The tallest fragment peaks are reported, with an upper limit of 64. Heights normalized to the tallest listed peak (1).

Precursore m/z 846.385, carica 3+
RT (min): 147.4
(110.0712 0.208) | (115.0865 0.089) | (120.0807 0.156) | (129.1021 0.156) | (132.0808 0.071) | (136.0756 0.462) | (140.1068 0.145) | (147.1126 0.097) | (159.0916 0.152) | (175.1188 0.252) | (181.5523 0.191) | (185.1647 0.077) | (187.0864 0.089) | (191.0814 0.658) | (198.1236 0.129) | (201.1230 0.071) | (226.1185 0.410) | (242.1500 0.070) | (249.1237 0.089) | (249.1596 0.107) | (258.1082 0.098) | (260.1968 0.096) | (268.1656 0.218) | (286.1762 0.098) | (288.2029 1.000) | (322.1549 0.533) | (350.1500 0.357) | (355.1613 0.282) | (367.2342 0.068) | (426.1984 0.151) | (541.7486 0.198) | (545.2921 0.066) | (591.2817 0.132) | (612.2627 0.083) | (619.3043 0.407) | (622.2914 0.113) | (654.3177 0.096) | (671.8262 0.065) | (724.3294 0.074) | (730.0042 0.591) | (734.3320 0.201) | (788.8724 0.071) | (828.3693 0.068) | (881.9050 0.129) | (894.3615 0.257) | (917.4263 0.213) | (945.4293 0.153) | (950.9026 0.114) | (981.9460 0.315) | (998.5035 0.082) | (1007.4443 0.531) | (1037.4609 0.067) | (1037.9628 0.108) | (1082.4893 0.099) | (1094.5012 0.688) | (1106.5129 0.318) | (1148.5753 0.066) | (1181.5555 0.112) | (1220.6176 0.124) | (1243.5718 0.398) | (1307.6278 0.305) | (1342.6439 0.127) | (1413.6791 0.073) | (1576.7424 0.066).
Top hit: YWPQEAGEYAVHVLC(+57.02)N(+0.98)SEDIR
ID confidence: 99%
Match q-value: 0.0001
Observed mass: 2536.133 Da
Residues the ladder does not order: Y1-W2, P3-Q4, G7-E8, S17-D19
Explained peaks: H immonium 110.07; Y immonium 136.08; W immonium 159.09; y(1)+ 175.12; int. PQ-CO 198.12; int. PQ 226.12; int. QE 258.11; y(2)+ 288.20; a(2)+ 322.15; b(2)+ 350.15; int. PQE 355.16; int. PQEA 426.20; int. PQEAGE 612.26; y(5)+ 619.30; y(10)++ 622.29; y(11)++ 671.83; y(19)+++ 730.00; y(6)+ 734.33; y(13)++ 788.87; y(15)++ 881.91; y(7)+ 894.36; y(16)++ 917.43; y(17)++ 981.95; y(8)+ 1007.44; y(18)-NH3++ 1037.46; y(18)-NH3++ isotope 1037.96; y(19)++ 1094.50; y(9)+ 1106.51; y(10)+ 1243.57; y(11)+ 1342.64; y(12)+ 1413.68; y(13)+ 1576.74

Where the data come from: The study covers Escherichia coli and Homo sapiens. Conditions of this sample: strain: A549; material: cells; treatment: no fixation; dose: 1 mM labeling reagent; time: 30 min labeling; medium: Ham's F-12K with 10% FBS. Protease for the digest: trypsin. Acquired on Orbitrap Eclipse with HCD.